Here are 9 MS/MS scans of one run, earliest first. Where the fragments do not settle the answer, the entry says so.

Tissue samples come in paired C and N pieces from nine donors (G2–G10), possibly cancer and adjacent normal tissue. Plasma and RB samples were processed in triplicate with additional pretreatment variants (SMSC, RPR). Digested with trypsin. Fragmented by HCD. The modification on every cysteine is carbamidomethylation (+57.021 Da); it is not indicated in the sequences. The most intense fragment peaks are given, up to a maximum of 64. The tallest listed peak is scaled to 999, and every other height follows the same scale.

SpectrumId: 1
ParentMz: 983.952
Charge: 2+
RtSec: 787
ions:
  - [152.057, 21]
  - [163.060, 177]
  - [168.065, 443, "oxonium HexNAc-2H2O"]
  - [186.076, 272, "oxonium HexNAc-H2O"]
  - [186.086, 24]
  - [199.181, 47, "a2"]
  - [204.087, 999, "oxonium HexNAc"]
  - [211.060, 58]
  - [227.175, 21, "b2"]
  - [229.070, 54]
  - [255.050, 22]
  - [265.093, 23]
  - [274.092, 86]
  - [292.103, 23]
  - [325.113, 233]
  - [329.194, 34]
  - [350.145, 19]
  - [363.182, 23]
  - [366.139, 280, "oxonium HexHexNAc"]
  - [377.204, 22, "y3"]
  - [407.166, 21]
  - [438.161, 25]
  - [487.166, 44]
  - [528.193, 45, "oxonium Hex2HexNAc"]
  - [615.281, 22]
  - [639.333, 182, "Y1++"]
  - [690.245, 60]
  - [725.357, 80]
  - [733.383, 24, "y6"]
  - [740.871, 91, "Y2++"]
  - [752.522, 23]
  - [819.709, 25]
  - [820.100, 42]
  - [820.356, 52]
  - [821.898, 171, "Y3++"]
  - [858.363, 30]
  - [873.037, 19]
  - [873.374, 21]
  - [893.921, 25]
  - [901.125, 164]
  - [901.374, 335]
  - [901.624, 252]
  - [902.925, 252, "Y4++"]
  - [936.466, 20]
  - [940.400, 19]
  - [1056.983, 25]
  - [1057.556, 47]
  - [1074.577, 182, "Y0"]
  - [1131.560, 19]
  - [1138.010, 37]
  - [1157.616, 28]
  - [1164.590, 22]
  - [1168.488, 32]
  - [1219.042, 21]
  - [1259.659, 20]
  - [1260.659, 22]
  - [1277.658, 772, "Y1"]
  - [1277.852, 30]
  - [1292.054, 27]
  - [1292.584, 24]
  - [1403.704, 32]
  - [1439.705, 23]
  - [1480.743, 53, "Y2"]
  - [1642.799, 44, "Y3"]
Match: LIDNNKTEK carrying about 892 Da of N-glycan of unsettled composition - 90%
Measured neutral mass: 1965.889 Da

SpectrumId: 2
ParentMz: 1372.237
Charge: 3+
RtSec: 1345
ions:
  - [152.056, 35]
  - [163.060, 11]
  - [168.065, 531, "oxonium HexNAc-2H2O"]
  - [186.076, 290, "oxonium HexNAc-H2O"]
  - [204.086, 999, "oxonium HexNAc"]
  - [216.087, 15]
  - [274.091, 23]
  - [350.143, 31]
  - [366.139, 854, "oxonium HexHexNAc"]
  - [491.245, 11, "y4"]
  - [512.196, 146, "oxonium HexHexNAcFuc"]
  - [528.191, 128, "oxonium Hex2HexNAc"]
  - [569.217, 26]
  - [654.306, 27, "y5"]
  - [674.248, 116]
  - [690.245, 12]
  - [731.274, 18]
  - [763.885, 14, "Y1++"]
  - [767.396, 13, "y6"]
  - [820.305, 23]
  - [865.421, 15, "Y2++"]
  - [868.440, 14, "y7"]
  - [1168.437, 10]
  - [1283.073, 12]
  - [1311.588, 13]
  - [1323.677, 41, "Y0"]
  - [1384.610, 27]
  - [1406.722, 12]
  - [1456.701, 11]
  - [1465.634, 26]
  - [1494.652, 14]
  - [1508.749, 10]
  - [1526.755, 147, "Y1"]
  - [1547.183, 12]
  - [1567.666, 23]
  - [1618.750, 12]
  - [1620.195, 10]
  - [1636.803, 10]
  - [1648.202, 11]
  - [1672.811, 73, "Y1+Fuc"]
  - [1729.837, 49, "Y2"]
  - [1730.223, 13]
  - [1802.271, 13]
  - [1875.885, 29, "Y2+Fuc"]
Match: IVNETLYENTK plus an N-glycan near 2791 Da; its composition is open - 90%
Measured neutral mass: 4113.689 Da

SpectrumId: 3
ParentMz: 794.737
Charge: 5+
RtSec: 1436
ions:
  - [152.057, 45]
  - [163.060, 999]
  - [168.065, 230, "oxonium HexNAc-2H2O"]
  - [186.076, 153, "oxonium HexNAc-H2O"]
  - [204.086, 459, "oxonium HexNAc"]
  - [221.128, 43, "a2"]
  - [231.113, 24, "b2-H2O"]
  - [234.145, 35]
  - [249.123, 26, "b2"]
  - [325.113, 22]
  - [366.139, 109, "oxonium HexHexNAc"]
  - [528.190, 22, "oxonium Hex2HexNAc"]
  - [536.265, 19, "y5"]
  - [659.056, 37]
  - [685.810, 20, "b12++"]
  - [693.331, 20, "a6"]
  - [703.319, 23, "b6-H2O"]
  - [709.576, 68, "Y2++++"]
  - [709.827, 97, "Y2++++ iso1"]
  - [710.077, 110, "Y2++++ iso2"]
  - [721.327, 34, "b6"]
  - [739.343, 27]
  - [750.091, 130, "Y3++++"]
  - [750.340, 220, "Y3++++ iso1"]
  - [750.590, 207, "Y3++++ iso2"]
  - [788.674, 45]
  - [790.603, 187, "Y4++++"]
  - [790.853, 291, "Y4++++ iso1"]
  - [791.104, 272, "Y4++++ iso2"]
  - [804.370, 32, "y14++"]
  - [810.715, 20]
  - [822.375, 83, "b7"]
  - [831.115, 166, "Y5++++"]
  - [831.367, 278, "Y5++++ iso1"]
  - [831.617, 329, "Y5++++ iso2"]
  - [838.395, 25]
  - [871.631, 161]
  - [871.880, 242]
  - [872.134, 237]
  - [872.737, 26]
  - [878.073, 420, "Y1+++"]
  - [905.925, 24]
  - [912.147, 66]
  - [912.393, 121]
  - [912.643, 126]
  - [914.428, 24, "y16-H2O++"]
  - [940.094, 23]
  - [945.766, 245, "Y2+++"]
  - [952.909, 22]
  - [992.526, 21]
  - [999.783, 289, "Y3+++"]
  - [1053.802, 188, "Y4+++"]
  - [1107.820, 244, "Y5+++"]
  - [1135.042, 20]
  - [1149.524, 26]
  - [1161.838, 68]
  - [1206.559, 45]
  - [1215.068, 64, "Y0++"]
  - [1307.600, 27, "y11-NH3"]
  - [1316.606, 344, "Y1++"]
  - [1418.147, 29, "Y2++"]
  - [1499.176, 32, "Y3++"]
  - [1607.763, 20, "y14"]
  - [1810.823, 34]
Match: FTFTSHTPGEHQICLHSN[+1540.5285]STK - 90%
Calculated mass: 3968.6515 Da | Intensity explained: 69% | Measured neutral mass: 3968.649 Da

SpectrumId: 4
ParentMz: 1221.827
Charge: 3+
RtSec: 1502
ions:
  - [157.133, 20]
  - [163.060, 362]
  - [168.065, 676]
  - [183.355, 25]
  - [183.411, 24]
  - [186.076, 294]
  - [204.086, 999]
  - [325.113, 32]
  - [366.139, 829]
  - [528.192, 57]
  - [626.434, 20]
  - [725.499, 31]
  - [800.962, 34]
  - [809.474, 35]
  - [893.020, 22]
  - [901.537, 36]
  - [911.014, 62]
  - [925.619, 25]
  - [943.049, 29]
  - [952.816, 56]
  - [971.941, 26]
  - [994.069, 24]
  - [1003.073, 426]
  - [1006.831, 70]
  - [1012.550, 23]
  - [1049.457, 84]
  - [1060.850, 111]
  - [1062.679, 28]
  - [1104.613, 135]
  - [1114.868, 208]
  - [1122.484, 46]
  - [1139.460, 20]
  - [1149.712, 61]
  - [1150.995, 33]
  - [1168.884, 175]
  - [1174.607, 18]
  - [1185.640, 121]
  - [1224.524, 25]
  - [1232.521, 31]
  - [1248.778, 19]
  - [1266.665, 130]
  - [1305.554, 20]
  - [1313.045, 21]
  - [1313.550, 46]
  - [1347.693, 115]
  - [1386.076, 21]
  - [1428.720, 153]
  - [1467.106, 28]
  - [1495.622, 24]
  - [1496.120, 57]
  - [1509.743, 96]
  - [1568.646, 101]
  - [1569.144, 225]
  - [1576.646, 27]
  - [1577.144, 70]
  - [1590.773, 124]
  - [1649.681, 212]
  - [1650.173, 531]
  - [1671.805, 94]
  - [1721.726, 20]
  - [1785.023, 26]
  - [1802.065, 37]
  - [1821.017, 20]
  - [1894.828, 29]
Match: none found
Measured neutral mass: 3662.459 Da

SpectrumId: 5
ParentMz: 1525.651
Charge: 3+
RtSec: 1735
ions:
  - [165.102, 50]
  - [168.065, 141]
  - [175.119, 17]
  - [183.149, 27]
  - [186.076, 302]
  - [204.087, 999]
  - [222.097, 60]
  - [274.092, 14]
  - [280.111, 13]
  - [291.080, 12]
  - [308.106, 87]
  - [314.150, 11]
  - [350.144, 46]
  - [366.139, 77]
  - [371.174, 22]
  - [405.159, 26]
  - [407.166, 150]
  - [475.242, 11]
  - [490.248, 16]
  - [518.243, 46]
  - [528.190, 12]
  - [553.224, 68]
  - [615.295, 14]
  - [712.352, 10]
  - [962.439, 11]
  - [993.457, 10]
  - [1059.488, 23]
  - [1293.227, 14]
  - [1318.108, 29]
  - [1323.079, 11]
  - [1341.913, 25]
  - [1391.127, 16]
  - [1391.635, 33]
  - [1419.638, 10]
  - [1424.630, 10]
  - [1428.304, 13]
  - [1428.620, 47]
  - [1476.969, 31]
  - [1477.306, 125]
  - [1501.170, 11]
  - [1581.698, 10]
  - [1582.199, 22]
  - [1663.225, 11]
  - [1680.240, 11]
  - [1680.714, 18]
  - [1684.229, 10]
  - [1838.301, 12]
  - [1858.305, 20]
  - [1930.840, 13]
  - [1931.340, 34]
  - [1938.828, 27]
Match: unassigned
Measured neutral mass: 4573.931 Da

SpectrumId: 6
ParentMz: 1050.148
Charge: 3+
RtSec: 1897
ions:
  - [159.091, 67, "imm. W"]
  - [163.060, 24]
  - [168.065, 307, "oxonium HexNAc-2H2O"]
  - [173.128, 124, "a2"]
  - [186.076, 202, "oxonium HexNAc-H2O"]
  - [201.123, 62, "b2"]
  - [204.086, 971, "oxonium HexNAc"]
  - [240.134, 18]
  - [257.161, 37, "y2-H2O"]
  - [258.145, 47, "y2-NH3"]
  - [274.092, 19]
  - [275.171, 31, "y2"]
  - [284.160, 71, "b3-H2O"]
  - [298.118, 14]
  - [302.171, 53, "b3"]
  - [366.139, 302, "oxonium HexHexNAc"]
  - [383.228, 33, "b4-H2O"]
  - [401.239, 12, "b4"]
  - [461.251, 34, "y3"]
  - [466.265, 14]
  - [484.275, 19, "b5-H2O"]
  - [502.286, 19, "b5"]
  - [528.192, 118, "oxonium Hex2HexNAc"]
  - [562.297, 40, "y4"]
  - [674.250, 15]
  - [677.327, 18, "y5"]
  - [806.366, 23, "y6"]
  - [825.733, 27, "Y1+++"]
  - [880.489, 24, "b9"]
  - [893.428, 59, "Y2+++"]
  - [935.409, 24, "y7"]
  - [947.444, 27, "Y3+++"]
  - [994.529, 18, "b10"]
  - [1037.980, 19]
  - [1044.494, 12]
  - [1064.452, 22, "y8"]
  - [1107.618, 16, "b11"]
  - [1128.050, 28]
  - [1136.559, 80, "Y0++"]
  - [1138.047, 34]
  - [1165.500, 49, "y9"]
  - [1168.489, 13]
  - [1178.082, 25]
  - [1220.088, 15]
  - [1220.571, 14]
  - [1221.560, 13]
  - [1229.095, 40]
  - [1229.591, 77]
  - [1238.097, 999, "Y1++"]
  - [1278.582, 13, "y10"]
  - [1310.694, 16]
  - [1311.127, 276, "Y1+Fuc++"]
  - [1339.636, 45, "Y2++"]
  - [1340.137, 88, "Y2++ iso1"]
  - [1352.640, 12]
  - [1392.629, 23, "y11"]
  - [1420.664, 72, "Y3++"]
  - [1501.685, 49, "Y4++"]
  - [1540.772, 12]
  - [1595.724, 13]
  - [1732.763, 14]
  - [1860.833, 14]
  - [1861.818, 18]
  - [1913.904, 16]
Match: SITVTLGAHN[+876.3223]ITEEEDTWQK - 90%
Calculated mass: 3147.4242 Da | Intensity explained: 90% | Measured neutral mass: 3147.422 Da

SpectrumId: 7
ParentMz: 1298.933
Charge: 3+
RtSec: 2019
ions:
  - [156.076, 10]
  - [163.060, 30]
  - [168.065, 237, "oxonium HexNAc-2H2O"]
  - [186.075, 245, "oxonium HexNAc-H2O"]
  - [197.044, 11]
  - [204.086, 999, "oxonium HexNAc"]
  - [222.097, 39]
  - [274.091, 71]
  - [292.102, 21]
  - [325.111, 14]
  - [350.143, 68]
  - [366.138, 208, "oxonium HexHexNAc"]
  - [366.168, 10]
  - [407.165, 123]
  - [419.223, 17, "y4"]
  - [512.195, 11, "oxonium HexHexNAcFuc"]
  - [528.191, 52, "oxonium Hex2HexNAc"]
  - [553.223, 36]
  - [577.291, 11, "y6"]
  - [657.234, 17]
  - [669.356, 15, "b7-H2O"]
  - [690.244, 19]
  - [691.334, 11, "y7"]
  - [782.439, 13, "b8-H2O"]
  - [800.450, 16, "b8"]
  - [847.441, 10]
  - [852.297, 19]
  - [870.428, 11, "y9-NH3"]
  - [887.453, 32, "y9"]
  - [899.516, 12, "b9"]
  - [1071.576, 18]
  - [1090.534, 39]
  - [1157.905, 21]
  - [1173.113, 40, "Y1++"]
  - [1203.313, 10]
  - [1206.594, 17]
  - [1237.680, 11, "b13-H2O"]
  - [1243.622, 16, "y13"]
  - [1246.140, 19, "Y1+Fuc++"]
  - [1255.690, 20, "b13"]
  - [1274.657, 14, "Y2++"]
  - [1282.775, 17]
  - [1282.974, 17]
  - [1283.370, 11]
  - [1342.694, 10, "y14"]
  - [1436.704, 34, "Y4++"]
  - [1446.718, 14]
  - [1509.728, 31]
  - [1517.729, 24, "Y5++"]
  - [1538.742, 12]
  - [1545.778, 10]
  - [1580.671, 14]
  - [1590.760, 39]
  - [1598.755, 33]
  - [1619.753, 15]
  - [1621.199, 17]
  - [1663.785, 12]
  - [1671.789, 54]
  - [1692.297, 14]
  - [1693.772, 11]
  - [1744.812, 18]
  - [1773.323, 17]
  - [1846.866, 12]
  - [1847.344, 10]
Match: SLTQGSLIVGDLAPVNGTSQGK with an N-glycan of about 1753 Da, composition not settled - 90%
Measured neutral mass: 3893.777 Da

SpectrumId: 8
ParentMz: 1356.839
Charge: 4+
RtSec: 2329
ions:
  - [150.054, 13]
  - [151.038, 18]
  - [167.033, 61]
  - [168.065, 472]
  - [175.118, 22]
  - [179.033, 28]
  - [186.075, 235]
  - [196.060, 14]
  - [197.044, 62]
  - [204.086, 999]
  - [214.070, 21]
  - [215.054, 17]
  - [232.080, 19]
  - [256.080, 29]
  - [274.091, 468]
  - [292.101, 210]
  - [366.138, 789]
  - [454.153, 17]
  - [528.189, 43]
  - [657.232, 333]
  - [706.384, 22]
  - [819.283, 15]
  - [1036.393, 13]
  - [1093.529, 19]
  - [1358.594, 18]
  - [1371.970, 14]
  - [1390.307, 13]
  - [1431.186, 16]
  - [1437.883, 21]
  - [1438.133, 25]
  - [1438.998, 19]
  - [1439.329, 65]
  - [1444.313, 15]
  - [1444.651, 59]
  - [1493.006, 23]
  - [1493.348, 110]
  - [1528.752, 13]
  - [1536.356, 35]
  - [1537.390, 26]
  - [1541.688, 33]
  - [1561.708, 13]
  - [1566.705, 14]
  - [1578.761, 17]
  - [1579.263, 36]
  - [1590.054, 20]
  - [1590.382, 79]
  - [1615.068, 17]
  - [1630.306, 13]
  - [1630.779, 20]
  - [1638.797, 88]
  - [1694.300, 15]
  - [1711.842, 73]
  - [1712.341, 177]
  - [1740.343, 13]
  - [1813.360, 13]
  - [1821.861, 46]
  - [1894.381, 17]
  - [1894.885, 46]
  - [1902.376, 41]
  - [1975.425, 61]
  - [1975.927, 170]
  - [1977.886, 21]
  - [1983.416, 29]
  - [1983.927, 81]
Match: unassigned
Measured neutral mass: 5423.327 Da

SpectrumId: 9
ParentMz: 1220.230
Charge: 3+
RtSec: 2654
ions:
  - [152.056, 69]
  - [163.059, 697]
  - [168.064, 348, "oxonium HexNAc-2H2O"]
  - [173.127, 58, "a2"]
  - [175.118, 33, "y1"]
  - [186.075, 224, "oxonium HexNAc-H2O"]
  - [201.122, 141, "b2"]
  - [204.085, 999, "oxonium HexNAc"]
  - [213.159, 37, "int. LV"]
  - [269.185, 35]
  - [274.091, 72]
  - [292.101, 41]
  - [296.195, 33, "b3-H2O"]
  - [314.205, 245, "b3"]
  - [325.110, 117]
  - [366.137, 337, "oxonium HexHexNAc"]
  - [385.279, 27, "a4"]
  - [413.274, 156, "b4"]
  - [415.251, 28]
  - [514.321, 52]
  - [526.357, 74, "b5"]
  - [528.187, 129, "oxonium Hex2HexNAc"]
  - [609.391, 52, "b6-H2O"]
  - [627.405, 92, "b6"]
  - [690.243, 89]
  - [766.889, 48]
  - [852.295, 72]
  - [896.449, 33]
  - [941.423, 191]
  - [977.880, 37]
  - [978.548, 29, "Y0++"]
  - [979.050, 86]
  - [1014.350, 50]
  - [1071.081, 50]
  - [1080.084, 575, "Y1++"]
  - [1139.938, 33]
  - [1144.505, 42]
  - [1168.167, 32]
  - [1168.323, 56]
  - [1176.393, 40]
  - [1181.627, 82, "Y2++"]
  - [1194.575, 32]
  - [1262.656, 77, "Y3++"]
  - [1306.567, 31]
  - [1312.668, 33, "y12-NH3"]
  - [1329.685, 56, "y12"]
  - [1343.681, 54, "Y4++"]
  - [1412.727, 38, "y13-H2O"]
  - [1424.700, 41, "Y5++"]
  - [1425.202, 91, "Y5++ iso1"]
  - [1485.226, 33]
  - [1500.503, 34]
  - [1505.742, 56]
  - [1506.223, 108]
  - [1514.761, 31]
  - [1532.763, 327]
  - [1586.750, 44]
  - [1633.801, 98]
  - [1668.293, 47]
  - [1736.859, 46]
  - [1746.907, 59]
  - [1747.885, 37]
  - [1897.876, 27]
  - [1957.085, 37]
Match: SLLVLTPAGLTQMLNQTR, glycosylated (about 1703 Da of glycan, composition uncertain) - 90%
Measured neutral mass: 3657.668 Da